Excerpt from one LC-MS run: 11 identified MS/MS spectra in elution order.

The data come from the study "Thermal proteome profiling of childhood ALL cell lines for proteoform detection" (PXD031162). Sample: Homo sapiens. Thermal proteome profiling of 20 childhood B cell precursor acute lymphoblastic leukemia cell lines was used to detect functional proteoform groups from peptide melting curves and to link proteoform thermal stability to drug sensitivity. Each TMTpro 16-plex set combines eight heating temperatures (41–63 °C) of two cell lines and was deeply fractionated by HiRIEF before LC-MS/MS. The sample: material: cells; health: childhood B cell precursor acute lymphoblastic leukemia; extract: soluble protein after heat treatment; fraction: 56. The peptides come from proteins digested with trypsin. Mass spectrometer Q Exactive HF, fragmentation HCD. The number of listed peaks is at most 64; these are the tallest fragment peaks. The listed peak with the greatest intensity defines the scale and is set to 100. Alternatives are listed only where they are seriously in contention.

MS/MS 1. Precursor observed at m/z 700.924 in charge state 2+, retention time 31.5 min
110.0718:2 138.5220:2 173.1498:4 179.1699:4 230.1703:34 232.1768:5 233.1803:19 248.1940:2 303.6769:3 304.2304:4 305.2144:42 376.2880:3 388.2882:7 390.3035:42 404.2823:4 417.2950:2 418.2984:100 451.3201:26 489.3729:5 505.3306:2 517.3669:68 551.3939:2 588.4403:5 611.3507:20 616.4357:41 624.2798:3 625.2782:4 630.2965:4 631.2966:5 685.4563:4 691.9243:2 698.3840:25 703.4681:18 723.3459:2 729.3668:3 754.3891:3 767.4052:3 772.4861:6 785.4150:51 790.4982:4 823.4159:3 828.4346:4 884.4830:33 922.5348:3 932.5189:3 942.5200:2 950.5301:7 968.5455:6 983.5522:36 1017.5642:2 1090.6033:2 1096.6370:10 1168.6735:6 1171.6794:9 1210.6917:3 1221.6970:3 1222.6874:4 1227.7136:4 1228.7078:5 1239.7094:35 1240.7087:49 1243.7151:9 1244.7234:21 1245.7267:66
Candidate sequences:
  [TMTpro]-IVVSSC[Carbamidomethyl]K[TMTpro] | 99%
PTMs: a TMTpro tag on the N-terminus, carbamidomethylation on C6 and a TMTpro tag on K7
Share of listed intensity explained: 60%
From protein: Protein NEDD1 (NEDD1, Q8NHV4)
Taxon: Homo sapiens
Annotation: y1 = 451.3201, y2 = 611.3507, y3 = 698.3840, y4 = 785.4150, y5 = 884.4830, y6 = 983.5522, b1 = 418.2984, b2 = 517.3669, b3 = 616.4357, b4 = 703.4681, b5 = 790.4982, b6 = 950.5301, y4-H2O = 767.4052, b4-H2O = 685.4563, b5-H2O = 772.4861, b6-H2O = 932.5189, a1 = 390.3035, a2 = 489.3729, a3 = 588.4403, a6 = 922.5348, precursor-H2O++ = 691.9243, intact tag = 305.2144

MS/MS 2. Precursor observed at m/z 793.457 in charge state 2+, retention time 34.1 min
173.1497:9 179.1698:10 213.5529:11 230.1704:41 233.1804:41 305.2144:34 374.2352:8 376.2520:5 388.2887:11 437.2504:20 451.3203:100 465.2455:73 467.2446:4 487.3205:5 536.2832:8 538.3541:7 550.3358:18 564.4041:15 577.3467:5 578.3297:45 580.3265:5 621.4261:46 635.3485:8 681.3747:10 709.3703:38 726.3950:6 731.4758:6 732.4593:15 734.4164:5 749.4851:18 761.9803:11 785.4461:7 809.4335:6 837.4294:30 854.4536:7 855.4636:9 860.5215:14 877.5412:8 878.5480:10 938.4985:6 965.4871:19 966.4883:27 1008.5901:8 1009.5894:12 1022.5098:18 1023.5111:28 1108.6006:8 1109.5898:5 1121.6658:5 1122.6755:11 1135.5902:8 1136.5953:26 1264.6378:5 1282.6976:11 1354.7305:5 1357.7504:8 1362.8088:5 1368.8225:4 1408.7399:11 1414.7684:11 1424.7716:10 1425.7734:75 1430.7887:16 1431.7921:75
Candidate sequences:
  [TMTpro]-C[Carbamidomethyl]LMQQGIK[TMTpro] | 99%
PTMs: a TMTpro tag on the N-terminus, carbamidomethylation on C1 and a TMTpro tag on K8
Share of listed intensity explained: 48%
From protein: Fermitin family homolog 3 (FERMT3, Q86UX7)
Taxon: Homo sapiens
Annotation: y1 = 451.3203, y2 = 564.4041, y3 = 621.4261, y4 = 749.4851, y5 = 877.5412, y6 = 1008.5901, y7 = 1121.6658, b1 = 465.2455, b2 = 578.3297, b3 = 709.3703, b4 = 837.4294, b5 = 965.4871, b6 = 1022.5098, b7 = 1135.5902, y4-H2O = 731.4758, y4-NH3 = 732.4593, y5-NH3 = 860.5215, a1 = 437.2504, a2 = 550.3358, a3 = 681.3747, a4 = 809.4335, intact tag = 305.2144

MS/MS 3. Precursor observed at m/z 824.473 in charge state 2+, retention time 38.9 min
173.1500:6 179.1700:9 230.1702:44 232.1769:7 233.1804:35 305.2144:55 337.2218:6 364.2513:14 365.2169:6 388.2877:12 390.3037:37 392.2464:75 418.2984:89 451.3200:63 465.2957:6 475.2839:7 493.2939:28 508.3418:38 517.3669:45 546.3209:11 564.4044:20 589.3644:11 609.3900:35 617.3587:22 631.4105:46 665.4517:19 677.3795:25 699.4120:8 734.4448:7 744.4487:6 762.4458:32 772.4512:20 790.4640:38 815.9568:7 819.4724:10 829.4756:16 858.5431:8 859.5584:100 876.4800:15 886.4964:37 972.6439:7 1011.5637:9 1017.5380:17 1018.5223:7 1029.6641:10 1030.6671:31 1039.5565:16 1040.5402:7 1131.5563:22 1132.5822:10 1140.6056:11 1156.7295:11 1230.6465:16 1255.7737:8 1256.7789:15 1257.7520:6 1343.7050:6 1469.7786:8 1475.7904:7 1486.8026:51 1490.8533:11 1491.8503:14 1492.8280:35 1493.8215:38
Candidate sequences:
  [TMTpro]-LVNMGGYTGK[TMTpro] | 99%
PTMs: a TMTpro tag on the N-terminus and a TMTpro tag on K10
Share of listed intensity explained: 41%
Annotation: y1 = 451.3200, y2 = 508.3418, y3 = 609.3900, y4 = 772.4512, y5 = 829.4756, y6 = 886.4964, y7 = 1017.5380, y9 = 1230.6465, b1 = 418.2984, b2 = 517.3669, b3 = 631.4105, b4 = 762.4458, b5 = 819.4724, b7 = 1039.5565, b8 = 1140.6056, a1 = 390.3037, a7 = 1011.5637, precursor-NH3++ = 815.9568, intact tag = 305.2144
Further peaks fit a co-eluting peptide: [TMTpro]-SPGAPGPLTLK[TMTpro], charge 2, m/z 823.51; its peaks: b3 = 546.3209, y2 = 564.4044, b4 = 617.3587, y3 = 665.4517, y7 = 1029.6641

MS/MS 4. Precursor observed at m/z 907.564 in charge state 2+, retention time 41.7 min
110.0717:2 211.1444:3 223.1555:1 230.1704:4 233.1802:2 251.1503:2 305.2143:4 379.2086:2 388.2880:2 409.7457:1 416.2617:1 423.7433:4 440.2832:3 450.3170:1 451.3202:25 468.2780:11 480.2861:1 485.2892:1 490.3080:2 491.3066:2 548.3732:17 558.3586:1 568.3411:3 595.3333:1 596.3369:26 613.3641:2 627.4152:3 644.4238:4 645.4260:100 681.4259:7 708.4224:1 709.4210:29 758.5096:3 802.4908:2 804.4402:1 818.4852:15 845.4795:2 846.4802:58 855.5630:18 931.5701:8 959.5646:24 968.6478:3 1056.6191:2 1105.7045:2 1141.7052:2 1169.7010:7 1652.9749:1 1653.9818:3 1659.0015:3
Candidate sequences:
  [TMTpro]-YQIHIPLPPK[TMTpro] | 99%
PTMs: a TMTpro tag on the N-terminus and a TMTpro tag on K10
Share of listed intensity explained: 91%
From protein: 26S proteasome regulatory subunit 7 (PSMC2, P35998)
Taxon: Homo sapiens
Annotation: y1 = 451.3202, y2 = 548.3732, y3 = 645.4260, y4 = 758.5096, y5 = 855.5630, y6 = 968.6478, y7 = 1105.7045, b1 = 468.2780, b2 = 596.3369, b3 = 709.4210, b4 = 846.4802, b5 = 959.5646, b5++ = 480.2861, b6 = 1056.6191, b7 = 1169.7010, y3-H2O = 627.4152, a1 = 440.2832, a2 = 568.3411, a3 = 681.4259, a4 = 818.4852, a5 = 931.5701, a7 = 1141.7052, int IP = 211.1444, int IH-CO = 223.1555, int IH = 251.1503, int QIH = 379.2086, immonium H = 110.0717, intact tag = 305.2143

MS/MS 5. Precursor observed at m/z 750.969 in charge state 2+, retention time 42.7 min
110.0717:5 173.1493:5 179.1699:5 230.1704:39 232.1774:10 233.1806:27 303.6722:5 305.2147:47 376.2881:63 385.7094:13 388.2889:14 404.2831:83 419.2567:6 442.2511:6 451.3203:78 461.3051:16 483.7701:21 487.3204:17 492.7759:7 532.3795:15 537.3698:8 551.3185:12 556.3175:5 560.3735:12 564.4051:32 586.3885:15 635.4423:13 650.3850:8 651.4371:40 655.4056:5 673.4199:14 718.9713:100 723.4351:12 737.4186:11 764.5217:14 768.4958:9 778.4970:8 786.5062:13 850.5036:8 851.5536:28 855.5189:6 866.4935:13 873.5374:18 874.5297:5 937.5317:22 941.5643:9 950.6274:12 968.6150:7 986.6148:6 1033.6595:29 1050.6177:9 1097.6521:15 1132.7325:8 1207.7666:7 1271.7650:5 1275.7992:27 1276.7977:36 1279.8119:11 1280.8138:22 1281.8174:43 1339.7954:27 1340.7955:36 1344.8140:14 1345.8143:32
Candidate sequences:
  [TMTpro]-VM[Oxidation]VSISLK[TMTpro] | 99%
PTMs: a TMTpro tag on the N-terminus, oxidation on M2 and a TMTpro tag on K8
Share of listed intensity explained: 55%
From protein: Actin-related protein 2/3 complex subunit 2 (ARPC2, O15144)
Taxon: Homo sapiens
Annotation: y1 = 451.3203, y2 = 564.4051, y3 = 651.4371, y4 = 764.5217, y5 = 851.5536, y6 = 950.6274, y7 = 1097.6521, b1 = 404.2831, b2 = 551.3185, b3 = 650.3850, b4 = 737.4186, b5 = 850.5036, b6 = 937.5317, b7 = 1050.6177, y7-CH4SO = 1033.6595, b2-CH4SO = 487.3204, b3-CH4SO = 586.3885, b4-CH4SO = 673.4199, b5-CH4SO = 786.5062, b6-CH4SO = 873.5374, b7-CH4SO = 986.6148, a1 = 376.2881, precursor-CH4SO++ = 718.9713, intact tag = 305.2147

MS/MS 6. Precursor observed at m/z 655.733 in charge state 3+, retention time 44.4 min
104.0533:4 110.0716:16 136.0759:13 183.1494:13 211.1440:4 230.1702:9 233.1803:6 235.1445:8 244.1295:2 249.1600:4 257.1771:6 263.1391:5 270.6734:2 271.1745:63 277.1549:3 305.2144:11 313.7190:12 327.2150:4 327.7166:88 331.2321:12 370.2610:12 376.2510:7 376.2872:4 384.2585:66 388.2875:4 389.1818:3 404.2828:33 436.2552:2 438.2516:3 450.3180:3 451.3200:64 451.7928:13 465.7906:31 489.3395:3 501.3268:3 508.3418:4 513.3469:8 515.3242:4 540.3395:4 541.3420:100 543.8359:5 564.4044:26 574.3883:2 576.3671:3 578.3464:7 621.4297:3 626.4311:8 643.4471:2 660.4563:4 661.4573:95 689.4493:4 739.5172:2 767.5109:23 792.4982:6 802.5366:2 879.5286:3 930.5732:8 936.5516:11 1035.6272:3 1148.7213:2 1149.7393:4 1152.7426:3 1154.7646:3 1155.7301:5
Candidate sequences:
  [TMTpro]-VHILYVGSMPLK[TMTpro] | 99%
PTMs: a TMTpro tag on the N-terminus and a TMTpro tag on K12
Share of listed intensity explained: 84%
From protein: Exosome complex component CSL4 (EXOSC1, Q9Y3B2)
Taxon: Homo sapiens
Annotation: y1 = 451.3200, y2 = 564.4044, y3 = 661.4573, y3++ = 331.2321, y4 = 792.4982, y5 = 879.5286, y6 = 936.5516, y7 = 1035.6272, b1 = 404.2828, b2 = 541.3420, b2++ = 271.1745, b3++ = 327.7166, b4 = 767.5109, b4++ = 384.2585, b5 = 930.5732, b5++ = 465.7906, b6++ = 515.3242, b7++ = 543.8359, y3-H2O = 643.4471, b8-H2O++ = 578.3464, a1 = 376.2872, a2 = 513.3469, a3 = 626.4311, a4 = 739.5172, int PL-CO = 183.1494, int PL = 211.1440, int YV-CO = 235.1445, int VGS = 244.1295, int LY-CO = 249.1600, int YV = 263.1391, int LY = 277.1549, immonium M = 104.0533, immonium H = 110.0716, immonium Y = 136.0759, intact tag = 305.2144

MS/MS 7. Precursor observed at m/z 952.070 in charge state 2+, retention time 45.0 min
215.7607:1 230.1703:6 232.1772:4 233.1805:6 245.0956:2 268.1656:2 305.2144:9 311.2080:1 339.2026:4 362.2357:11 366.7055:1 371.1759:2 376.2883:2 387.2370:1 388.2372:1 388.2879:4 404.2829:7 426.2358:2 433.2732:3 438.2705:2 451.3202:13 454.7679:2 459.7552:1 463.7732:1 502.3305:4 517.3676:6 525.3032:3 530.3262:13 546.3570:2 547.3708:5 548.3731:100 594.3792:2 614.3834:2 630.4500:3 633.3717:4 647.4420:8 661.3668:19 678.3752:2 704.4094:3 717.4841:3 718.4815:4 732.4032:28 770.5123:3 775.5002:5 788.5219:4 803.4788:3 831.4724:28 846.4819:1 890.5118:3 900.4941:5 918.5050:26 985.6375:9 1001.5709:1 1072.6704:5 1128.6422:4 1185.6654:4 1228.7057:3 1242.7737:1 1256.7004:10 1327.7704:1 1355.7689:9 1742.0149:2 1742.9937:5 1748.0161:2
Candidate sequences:
  [TMTpro]-GPAMAVSPLGAVPK[TMTpro] | 99%
PTMs: a TMTpro tag on the N-terminus and a TMTpro tag on K14
Share of listed intensity explained: 78%
From protein: Peroxisomal leader peptide-processing protease (TYSND1, Q2T9J0)
Taxon: Homo sapiens
Annotation: y1 = 451.3202, y2 = 548.3731, y3 = 647.4420, y4 = 718.4815, y5 = 775.5002, y7 = 985.6375, y8 = 1072.6704, y10 = 1242.7737, b1 = 362.2357, b3 = 530.3262, b4 = 661.3668, b5 = 732.4032, b6 = 831.4724, b7 = 918.5050, b9 = 1128.6422, b10 = 1185.6654, b11 = 1256.7004, b12 = 1355.7689, b7-H2O = 900.4941, a3 = 502.3305, a4 = 633.3717, a5 = 704.4094, a6 = 803.4788, a7 = 890.5118, a11 = 1228.7057, a12 = 1327.7704, int PLG = 268.1656, int PLGA = 339.2026, int PAMA = 371.1759, int PLGAV = 438.2705, intact tag = 305.2144

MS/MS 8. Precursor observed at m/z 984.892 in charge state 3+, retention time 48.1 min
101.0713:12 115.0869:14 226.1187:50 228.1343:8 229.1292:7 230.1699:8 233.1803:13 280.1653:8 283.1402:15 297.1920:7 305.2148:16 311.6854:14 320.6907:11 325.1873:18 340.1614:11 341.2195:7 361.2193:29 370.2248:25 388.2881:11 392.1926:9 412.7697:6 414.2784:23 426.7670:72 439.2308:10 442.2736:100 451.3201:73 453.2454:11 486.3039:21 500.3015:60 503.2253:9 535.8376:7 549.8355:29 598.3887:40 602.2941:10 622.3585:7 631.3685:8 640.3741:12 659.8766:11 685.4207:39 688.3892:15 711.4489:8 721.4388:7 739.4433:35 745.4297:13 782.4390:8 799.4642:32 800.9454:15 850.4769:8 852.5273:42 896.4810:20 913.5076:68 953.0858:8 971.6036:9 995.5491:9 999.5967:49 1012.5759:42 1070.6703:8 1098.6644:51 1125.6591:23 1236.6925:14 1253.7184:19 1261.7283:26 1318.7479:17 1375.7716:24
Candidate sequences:
  [TMTpro]-HPTVLFVYGGPQVQLVNNSFK[TMTpro] | 99%
PTMs: a TMTpro tag on the N-terminus and a TMTpro tag on K21
Share of listed intensity explained: 89%
From protein: Dipeptidyl peptidase 9 (DPP9, Q86TI2)
Taxon: Homo sapiens
Annotation: y1 = 451.3201, y2 = 598.3887, y3 = 685.4207, y4 = 799.4642, y5 = 913.5076, y6 = 1012.5759, y7 = 1125.6591, y8 = 1253.7184, b1 = 442.2736, b3 = 640.3741, b3++ = 320.6907, b4 = 739.4433, b4++ = 370.2248, b5 = 852.5273, b5++ = 426.7670, b6 = 999.5967, b6++ = 500.3015, b7 = 1098.6644, b7++ = 549.8355, b8 = 1261.7283, b8++ = 631.3685, b9 = 1318.7479, b9++ = 659.8766, b10 = 1375.7716, b10++ = 688.3892, b12++ = 800.9454, b13++ = 850.4769, y4-NH3 = 782.4390, y5-NH3 = 896.4810, y6-NH3 = 995.5491, y8-NH3 = 1236.6925, b3-H2O = 622.3585, b3-H2O++ = 311.6854, b4-H2O = 721.4388, b4-H2O++ = 361.2193, a1 = 414.2784, a4 = 711.4489, a6 = 971.6036, a7 = 1070.6703, int PQ = 226.1187, int QV = 228.1343, int GPQ = 283.1402, int PQV = 325.1873, int GGPQ = 340.1614, int VQL = 341.2195, int PQVQ = 453.2454, immonium Q = 101.0713, intact tag = 305.2148

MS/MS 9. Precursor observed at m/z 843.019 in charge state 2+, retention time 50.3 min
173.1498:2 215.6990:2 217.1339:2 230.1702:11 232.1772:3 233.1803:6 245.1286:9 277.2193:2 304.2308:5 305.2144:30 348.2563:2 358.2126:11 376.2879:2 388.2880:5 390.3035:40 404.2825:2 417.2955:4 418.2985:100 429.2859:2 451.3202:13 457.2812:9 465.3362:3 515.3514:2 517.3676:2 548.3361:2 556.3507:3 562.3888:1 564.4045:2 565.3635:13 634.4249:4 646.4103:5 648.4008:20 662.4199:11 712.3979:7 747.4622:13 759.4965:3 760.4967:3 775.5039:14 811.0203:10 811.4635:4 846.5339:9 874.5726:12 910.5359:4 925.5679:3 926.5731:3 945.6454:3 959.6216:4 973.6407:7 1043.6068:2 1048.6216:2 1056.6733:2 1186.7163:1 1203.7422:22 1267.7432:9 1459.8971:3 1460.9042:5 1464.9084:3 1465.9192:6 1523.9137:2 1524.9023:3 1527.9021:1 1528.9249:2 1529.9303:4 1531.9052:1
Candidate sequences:
  [TMTpro]-LPFIVVM[Oxidation]NK[TMTpro] | 99%
PTMs: a TMTpro tag on the N-terminus, oxidation on M7 and a TMTpro tag on K9
Share of listed intensity explained: 76%
From protein: GPN-loop GTPase 1 (GPN1, Q9HCN4)
Taxon: Homo sapiens
Annotation: y1 = 451.3202, y2 = 565.3635, y3 = 712.3979, y4 = 811.4635, y5 = 910.5359, y8 = 1267.7432, b1 = 418.2985, b2 = 515.3514, b3 = 662.4199, b4 = 775.5039, b5 = 874.5726, b6 = 973.6407, y2-NH3 = 548.3361, y3-CH4SO = 648.4008, y5-CH4SO = 846.5339, y6-CH4SO = 959.6216, y8-CH4SO = 1203.7422, b7-CH4SO = 1056.6733, a1 = 390.3035, a3 = 634.4249, a6 = 945.6454, precursor-CH4SO++ = 811.0203, int PF-CO = 217.1339, int PF = 245.1286, int PFI = 358.2126, int PFIV = 457.2812, int PFIVV = 556.3507, intact tag = 305.2144

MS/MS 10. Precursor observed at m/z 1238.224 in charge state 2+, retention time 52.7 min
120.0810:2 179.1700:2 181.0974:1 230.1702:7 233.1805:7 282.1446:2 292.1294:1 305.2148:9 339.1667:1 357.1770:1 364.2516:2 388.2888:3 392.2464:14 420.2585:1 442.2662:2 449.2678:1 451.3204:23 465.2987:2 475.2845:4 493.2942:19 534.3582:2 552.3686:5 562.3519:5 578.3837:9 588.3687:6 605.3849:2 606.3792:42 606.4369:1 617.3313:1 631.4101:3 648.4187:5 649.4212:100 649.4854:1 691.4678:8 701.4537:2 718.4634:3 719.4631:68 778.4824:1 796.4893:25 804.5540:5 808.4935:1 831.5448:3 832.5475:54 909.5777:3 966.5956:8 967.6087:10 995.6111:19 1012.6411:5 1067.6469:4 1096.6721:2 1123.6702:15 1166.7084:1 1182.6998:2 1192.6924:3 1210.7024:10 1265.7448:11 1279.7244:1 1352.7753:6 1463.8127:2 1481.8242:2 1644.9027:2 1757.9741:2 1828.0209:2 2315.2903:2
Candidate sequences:
  [TMTpro]-STLLLYQSPTTGLFPTK[TMTpro] | 99%
PTMs: a TMTpro tag on the N-terminus and a TMTpro tag on K17
Share of listed intensity explained: 86%
From protein: Phosphorylase b kinase regulatory subunit beta (PHKB, Q93100)
Taxon: Homo sapiens
Annotation: y1 = 451.3204, y2 = 552.3686, y3 = 649.4212, y4 = 796.4893, y5 = 909.5777, y6 = 966.5956, y7 = 1067.6469, y9 = 1265.7448, y10 = 1352.7753, b1 = 392.2464, b2 = 493.2942, b3 = 606.3792, b4 = 719.4631, b5 = 832.5475, b6 = 995.6111, b7 = 1123.6702, b8 = 1210.7024, y2-H2O = 534.3582, y3-H2O = 631.4101, y4-H2O = 778.4824, y11-NH3 = 1463.8127, b2-H2O = 475.2845, b3-H2O = 588.3687, b4-H2O = 701.4537, b8-H2O = 1192.6924, a1 = 364.2516, a2 = 465.2987, a3 = 578.3837, a4 = 691.4678, a5 = 804.5540, a8 = 1182.6998, int YQ = 292.1294, int PTTG = 357.1770, int PTTGLF = 617.3313, immonium F = 120.0810, intact tag = 305.2148

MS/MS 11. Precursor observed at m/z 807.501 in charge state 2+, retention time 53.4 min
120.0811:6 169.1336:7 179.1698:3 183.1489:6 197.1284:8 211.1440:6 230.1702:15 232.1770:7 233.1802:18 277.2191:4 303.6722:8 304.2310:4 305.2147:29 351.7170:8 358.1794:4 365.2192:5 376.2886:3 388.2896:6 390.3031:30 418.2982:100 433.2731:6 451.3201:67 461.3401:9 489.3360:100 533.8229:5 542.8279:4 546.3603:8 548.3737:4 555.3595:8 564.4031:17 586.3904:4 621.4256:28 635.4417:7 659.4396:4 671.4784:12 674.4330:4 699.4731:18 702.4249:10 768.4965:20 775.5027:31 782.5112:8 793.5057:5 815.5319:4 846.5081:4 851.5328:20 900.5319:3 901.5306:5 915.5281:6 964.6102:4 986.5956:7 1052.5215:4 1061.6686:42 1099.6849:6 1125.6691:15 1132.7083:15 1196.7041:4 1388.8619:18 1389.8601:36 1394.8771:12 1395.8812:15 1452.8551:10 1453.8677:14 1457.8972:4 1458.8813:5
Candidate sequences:
  [TMTpro]-LAPIM[Oxidation]FGIK[TMTpro] | 99%
PTMs: a TMTpro tag on the N-terminus, oxidation on M5 and a TMTpro tag on K9
Share of listed intensity explained: 68%
From protein: Bifunctional UDP-N-acetylglucosamine 2-epimerase/N-acetylmannosamine kinase (GNE, Q9Y223)
Taxon: Homo sapiens
Annotation: y1 = 451.3201, y2 = 564.4031, y3 = 621.4256, y4 = 768.4965, y5 = 915.5281, y7 = 1125.6691, y8 = 1196.7041, b1 = 418.2982, b2 = 489.3360, b3 = 586.3904, b4 = 699.4731, b5 = 846.5081, y5-CH4SO = 851.5328, y6-CH4SO = 964.6102, y7-CH4SO = 1061.6686, y8-CH4SO = 1132.7083, b5-CH4SO = 782.5112, b7-CH4SO = 986.5956, b8-CH4SO = 1099.6849, a1 = 390.3031, a2 = 461.3401, a4 = 671.4784, precursor-CH4SO++ = 775.5027, int PI-CO = 183.1489, int PI = 211.1440, int PIM[Oxidation] = 358.1794, immonium F = 120.0811, intact tag = 305.2147